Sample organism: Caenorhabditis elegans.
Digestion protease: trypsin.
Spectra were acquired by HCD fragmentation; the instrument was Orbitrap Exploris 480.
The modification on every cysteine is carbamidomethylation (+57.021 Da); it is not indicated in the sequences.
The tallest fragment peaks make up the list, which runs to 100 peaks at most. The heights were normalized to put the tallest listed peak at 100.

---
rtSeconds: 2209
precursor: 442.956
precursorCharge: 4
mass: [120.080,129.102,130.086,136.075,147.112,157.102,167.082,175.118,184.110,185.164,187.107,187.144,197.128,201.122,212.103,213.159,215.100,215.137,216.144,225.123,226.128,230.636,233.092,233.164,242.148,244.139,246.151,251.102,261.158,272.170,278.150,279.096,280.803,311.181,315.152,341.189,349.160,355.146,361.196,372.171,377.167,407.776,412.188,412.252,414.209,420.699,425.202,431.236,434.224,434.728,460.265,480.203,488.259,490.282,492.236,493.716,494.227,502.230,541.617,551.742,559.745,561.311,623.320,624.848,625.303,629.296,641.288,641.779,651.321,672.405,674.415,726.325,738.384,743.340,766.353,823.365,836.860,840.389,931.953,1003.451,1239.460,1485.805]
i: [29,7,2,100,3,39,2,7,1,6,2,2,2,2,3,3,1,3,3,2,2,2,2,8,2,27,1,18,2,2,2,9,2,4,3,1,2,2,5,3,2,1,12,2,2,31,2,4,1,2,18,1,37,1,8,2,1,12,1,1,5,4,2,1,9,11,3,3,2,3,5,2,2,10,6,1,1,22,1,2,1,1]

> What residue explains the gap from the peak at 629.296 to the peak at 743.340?
The gap amounts to 114.044; the matching residue is asparagine (N) at residue mass 114.043.

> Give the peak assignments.
175.118 is y1 | 361.196 is y2 | 492.236 is y3 | 629.296 is y4 | 315.152 is y4 2+ | 743.340 is y5 | 372.171 is y5 2+ | 840.389 is y6 | 420.699 is y6 2+ | 280.803 is y6 3+ | 1003.451 is y7 | 502.230 is y7 2+ | 559.745 is y8 2+ | 244.139 is b2 | 341.189 is b3 | 488.259 is b4 | 651.321 is b5 | 766.353 is b6 | 823.365 is y6-NH3 | 412.188 is y6-NH3 2+ | 493.716 is y7-NH3 2+ | 226.128 is b2-H2O | 216.144 is a2 | 460.265 is a4 | 212.103 is internal-PN | 251.102 is internal-YD-CO | 279.096 is internal-YD | 349.160 is internal-PNH | 480.203 is internal-PNHM | 120.080 is imm F | 136.075 is imm Y

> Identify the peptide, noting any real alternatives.
RSPFYDYPNHMWR (very strong)

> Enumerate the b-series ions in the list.
b2, b3, b4, b5 and b6.